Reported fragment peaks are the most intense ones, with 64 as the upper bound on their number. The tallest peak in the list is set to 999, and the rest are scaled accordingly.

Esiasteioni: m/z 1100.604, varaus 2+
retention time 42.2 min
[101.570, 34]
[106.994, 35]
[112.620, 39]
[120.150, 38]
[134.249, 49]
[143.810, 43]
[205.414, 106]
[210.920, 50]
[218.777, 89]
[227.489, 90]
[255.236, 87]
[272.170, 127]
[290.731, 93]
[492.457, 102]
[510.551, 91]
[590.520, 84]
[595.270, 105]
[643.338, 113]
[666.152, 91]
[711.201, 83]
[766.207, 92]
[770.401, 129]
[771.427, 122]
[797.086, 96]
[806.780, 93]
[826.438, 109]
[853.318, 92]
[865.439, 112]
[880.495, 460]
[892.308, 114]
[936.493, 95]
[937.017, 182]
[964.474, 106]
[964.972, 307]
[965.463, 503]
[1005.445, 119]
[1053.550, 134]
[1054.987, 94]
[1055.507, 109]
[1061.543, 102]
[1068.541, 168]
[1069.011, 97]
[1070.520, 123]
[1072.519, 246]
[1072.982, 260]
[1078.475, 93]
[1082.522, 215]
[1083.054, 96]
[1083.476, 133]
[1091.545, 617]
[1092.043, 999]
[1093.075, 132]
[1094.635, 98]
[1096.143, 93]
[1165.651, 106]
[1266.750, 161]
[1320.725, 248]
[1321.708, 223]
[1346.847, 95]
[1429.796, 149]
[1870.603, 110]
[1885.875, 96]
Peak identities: 272.170 is y(2) +PR | 880.495 is y(8) | 1094.635 is y(10) +TL | 1165.651 is y(11) +A | 1429.796 is y(13) +YT | 937.017 is y(17)²⁺ | 643.338 is b(6) | 771.427 is b(7) +K | 1320.725 is b(12)
Peptide call: VLDLSDKYTATLPNQVGIPR
Est. probability: 90%
Formula: C98H162N26O31; Calculated mass: 2199.1899 Da; Share of listed intensity explained: 17%; Cleavages seen: 7 of 19

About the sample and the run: Recorded for this sample: run type: standard. The method of fragmentation was HCD. The peptides are synthetic standards.